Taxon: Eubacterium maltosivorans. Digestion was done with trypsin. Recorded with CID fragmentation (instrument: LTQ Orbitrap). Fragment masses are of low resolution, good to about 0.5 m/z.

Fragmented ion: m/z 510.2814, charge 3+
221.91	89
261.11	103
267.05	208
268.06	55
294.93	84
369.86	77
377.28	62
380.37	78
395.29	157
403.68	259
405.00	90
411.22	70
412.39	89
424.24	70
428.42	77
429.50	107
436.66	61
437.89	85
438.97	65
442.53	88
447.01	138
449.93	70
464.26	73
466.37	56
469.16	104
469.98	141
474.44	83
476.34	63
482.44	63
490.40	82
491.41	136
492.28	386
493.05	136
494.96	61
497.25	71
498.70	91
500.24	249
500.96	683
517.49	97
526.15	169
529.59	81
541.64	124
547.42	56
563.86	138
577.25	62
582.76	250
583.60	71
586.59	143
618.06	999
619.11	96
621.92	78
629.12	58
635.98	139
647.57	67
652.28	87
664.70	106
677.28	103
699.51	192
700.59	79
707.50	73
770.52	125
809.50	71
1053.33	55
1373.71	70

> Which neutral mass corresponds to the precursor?
1527.822 Da, the result of (m/z minus 1.00728) times 3.

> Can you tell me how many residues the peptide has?
It contains 13 residues.

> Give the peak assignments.
a2 (267.05), b2 (294.93), b7++ (411.22), y11+++ (412.39), y3 (466.37), y8++ (469.16), y9++ (526.15), y4-NH3 (577.25), y10++ (582.76), y11++ (618.06), y12++ (699.51), y7 (809.50)

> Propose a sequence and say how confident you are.
  MYAIIKTGGKQYR (very strong, 99%)

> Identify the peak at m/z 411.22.
The ion b7++ gives the peak at m/z 411.22; it corresponds to the first 7 residues (MYAIIKT), charge 2+.

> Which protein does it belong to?
Large ribosomal subunit protein bL21 (rplU, A0A4P9C3V0), residues 1 to 13.

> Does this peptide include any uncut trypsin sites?
The sequence shows 2: after K6 and K10.